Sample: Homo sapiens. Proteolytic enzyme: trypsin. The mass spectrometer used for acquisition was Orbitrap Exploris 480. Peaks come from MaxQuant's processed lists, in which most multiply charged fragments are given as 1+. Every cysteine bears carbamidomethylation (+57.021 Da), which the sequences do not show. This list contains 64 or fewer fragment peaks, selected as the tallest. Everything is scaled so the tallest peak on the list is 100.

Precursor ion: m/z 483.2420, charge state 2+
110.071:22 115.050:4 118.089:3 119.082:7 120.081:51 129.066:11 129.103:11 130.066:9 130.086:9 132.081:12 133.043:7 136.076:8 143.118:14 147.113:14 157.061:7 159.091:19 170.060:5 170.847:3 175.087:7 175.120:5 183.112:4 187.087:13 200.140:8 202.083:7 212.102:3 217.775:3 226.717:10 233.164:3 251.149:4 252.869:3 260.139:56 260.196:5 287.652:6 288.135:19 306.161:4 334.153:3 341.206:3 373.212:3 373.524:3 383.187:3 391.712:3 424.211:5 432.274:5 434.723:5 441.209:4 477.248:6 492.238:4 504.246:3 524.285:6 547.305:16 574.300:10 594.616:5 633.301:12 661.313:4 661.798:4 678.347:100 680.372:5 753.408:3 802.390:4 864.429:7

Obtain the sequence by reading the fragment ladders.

The precursor at m/z 483.2420, charge 2+, has a neutral mass of 964.469 Da.

y series, C-terminal residue first, counted from water plus a proton (19.018):
y1 147.113: +128.095 = K
y2 260.196: +113.083 = L/I
y4 432.274: +172.078 = a gap, perhaps A + T
y5 547.305: +115.031 = D
y6 678.347: +131.042 = M
y7 864.429: +186.082 = W
Mass difference, last y ion to MH+: 101.05 = T

So far the sequence reads TWMD[172.078 Da]LK, with masses in place of the unread parts. Any L could be I.

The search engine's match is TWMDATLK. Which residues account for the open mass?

AT accounts for the 172.078 gap (calc. 172.085).
The whole peptide comes to 964.469 Da, against 964.469 measured.

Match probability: 99%
Ion assignments: [(147.113, "y(1)"), (260.196, "y(2)"), (432.274, "y(4)"), (547.305, "y(5)"), (678.347, "y(6)"), (864.429, "y(7)"), (288.135, "b(2)"), (129.103, "y(1)-H2O"), (130.086, "y(1)-NH3"), (661.313, "y(6)-NH3"), (424.211, "y(7)-NH3++"), (260.139, "a(2)"), (159.091, "immonium W")]